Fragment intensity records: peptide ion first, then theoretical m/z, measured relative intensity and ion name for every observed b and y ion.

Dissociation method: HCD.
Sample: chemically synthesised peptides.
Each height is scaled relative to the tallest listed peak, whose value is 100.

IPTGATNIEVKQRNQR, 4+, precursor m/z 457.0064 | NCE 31
175.119; 5 = y1+
211.144; 7 = b2+
310.186; 5 = y7+++
351.194; 6 = y5++
353.200; 3 = y8+++
390.895; 6 = y9+++
415.241; 16 = y6++
417.220; 2 = y3+
440.250; 3 = b5+
462.592; 9 = y11+++
464.775; 51 = y7++
470.268; 1 = b13+++
486.271; 7 = y12+++
505.278; 18 = y13+++
529.297; 100 = y8++
538.961; 22 = y14+++
541.298; 2 = b6+
571.311; 28 = y15+++
585.839; 30 = y9++
642.860; 29 = y10++
655.341; 9 = b7+
693.384; 30 = y11++
728.903; 16 = y12++
757.413; 51 = y13++
768.425; 1 = b8+
807.937; 39 = y14++

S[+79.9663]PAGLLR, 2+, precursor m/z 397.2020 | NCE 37
175.119; 39 = y1+
265.058; 3 = b2+
288.203; 12 = y2+
313.703; 5 = y6++
401.287; 9 = y3+
458.309; 100 = y4+
529.346; 60 = y5+
626.398; 8 = y6+

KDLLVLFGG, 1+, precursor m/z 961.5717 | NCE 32
244.129; 56 = b2+
280.129; 10 = y3+
357.213; 63 = b3+
393.213; 3 = y4+
470.297; 64 = b4+
492.282; 1 = y5+
569.366; 100 = b5+
682.450; 60 = b6+
829.518; 36 = b7+
886.540; 6 = b8+

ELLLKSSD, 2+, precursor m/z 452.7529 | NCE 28
134.045; 15 = y1+
221.077; 6 = y2+
243.134; 23 = b2+
275.148; 1 = y5++
308.109; 5 = y3+
331.690; 35 = y6++
356.218; 3 = b3+
388.232; 25 = y7++
436.204; 100 = y4+
549.288; 90 = y5+
597.397; 1 = b5+
662.372; 100 = y6+
684.429; 5 = b6+
771.461; 4 = b7+
775.456; 5 = y7+

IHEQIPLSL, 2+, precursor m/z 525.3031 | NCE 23
132.102; 16 = y1+
219.134; 75 = y2+
251.150; 3 = b2+
311.171; 1 = b5++
332.218; 2 = y3+
359.698; 28 = b6++
380.193; 2 = b3+
416.240; 6 = b7++
429.271; 57 = y4+
459.756; 26 = b8++
508.251; 13 = b4+
542.355; 1 = y5+
621.336; 100 = b5+
718.388; 8 = b6+
831.472; 72 = b7+
918.504; 19 = b8+

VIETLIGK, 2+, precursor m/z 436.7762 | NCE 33
147.113; 30 = y1+
204.134; 58 = y2+
213.160; 25 = b2+
317.218; 55 = y3+
342.202; 2 = b3+
387.242; 1 = y7++
430.302; 16 = y4+
443.250; 1 = b4+
531.350; 33 = y5+
660.393; 100 = y6+
773.477; 30 = y7+

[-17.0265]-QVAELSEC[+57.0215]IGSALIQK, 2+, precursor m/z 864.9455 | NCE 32
147.113; 17 = y1+
275.171; 32 = y2+
282.145; 45 = b3+
388.255; 31 = y3+
411.187; 100 = b4+
501.340; 20 = y4+
524.271; 40 = b5+
572.377; 14 = y5+
611.304; 19 = b6+
659.409; 15 = y6+
716.430; 66 = y7+
740.346; 4 = b7+
829.514; 21 = y8+
900.377; 3 = b8+
989.545; 31 = y9+
1118.587; 21 = y10+
1205.620; 43 = y11+
1318.703; 11 = y12+

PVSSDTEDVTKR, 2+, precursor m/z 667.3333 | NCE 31
175.119; 11 = y1+
197.128; 38 = b2+
284.160; 13 = b3+
303.214; 2 = y2+
371.193; 2 = b4+
404.262; 6 = y3+
424.727; 2 = y7++
482.241; 2 = y8++
486.219; 8 = b5+
503.330; 12 = y4+
525.757; 4 = y9++
569.273; 33 = y10++
618.357; 8 = y5+
618.807; 13 = y11++
716.310; 1 = b7+
747.400; 7 = y6+
831.337; 3 = b8+
848.447; 18 = y7+
963.474; 11 = y8+
1050.506; 18 = y9+
1137.538; 100 = y10+
1236.607; 13 = y11+